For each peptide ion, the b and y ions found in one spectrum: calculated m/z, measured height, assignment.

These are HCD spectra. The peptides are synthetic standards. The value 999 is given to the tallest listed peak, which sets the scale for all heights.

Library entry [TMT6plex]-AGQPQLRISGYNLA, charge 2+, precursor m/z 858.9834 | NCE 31
203.139 40 y2
301.207 310 b1
317.182 20 y3
358.229 120 b2
486.287 649 b3
490.796 130 b7++
547.338 60 b8++
590.854 80 b9++
619.364 50 b10++
700.896 210 b11++
711.399 100 b5
757.917 999 b12++
814.460 769 b13++
824.483 90 b6
893.484 50 y8
1006.568 30 y9
1231.679 519 y11
1359.738 50 y12
1400.785 50 b11
1416.759 180 y13

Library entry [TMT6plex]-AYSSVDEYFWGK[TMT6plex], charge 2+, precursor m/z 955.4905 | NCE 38
301.207 999 b1
376.276 410 y1
433.297 939 y2
464.271 480 b2
551.303 270 b3
619.377 500 y3
638.335 290 b4
737.403 120 b5
766.445 240 y4
852.430 450 b6
929.508 140 y5
981.473 330 b7
1058.551 150 y6
1144.536 210 b8
1173.578 90 y7
1272.646 30 y8
1291.604 110 b9
1359.678 30 y9
1446.710 30 y10
1477.684 10 b10
1609.774 10 y11

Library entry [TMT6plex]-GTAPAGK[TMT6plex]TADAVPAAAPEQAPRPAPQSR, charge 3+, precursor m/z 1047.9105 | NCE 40
175.119 200 y1
262.151 40 y2
287.192 140 b1
388.239 330 b2
390.210 10 y3
406.230 20 y7++
454.757 70 y8++
459.276 430 b3
487.262 110 y4
490.275 40 y9++
521.326 70 b7++
554.305 170 y10++
556.329 30 b4
558.299 20 y5
571.850 50 b8++
607.369 30 b9++
627.366 100 b5
655.352 310 y6
664.882 999 b10++
667.352 110 y12++
684.388 60 b6
700.401 460 b11++
702.871 40 y13++
738.389 30 y14++
749.935 330 b12++
798.461 20 b13++
822.434 180 y16++
833.980 40 b14++
869.499 50 b15++
871.968 20 y17++
905.017 30 b16++
907.487 290 y18++
908.506 430 y8
965.000 20 y19++
979.543 20 y9
1000.519 20 y20++
1107.602 40 y10
1229.672 20 y22++
1293.701 20 y24++
1328.757 190 b10
1333.697 60 y12
1342.228 30 y25++
1399.795 70 b11
1475.771 30 y14
1484.306 30 b27++
1498.863 60 b12
1643.861 40 y16
1813.967 20 y18

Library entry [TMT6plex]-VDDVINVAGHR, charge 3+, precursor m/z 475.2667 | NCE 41
175.119 160 y1
312.178 20 y2
329.239 40 b1
369.199 100 y3
440.236 210 y4
444.266 100 b2
539.305 70 y5
559.292 999 b3
653.348 140 y6
658.361 310 b4
766.432 20 y7
771.445 60 b5
885.488 40 b6

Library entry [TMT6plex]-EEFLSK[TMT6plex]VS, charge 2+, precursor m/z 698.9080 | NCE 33
359.213 220 b1
488.255 280 b2
562.376 80 y3
596.853 669 b6++
635.324 220 b3
646.387 999 b7++
649.408 220 y4
748.408 180 b4
762.492 130 y5
835.440 100 b5
909.561 230 y6
1038.603 140 y7

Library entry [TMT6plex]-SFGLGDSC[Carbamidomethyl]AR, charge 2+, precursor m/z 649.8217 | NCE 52
175.119 999 y1
246.156 280 y2
317.202 599 b1
406.187 90 y3
464.271 260 b2
493.219 589 y4
521.292 849 b3
608.246 20 y5
634.376 140 b4
665.267 30 y6
691.398 100 b5
778.351 20 y7
806.425 220 b6
835.373 20 y8

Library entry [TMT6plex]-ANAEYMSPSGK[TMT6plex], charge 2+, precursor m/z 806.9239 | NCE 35
301.207 330 b1
376.276 210 y1
415.250 390 b2
433.297 210 y2
486.287 280 b3
520.329 80 y3
615.330 779 b4
617.382 999 y4
704.414 589 y5
778.393 559 b5
835.455 300 y6
909.434 440 b6
996.466 410 b7
998.518 360 y7
1127.560 140 y8
1180.551 50 b9
1198.598 110 y9
1237.572 30 b10
1312.641 120 y10

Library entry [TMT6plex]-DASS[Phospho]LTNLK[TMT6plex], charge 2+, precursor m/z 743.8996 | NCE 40
345.197 999 b1
376.276 899 y1
416.234 480 b2
489.360 300 y2
503.266 220 b3
603.403 250 y3
817.534 100 y5
984.533 30 y6

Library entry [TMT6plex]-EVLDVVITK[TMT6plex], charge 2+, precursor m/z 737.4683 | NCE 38
359.213 619 b1
376.276 450 y1
458.281 430 b2
477.323 490 y2
571.365 220 b3
590.407 420 y3
686.392 999 b4
689.476 340 y4
785.461 500 b5
788.544 320 y5
884.529 410 b6
903.571 210 y6
997.613 170 b7
1016.655 140 y7
1098.661 50 b8
1115.724 120 y8

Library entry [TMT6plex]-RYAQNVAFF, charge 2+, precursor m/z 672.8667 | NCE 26
166.086 40 y1
313.155 180 y2
374.719 20 b4++
384.192 20 y3
386.271 20 b1
431.740 110 b5++
481.274 330 b6++
516.793 999 b7++
590.327 939 b8++
620.372 20 b3
748.430 30 b4
862.473 60 b5
961.542 110 b6
1032.579 320 b7
1179.647 40 b8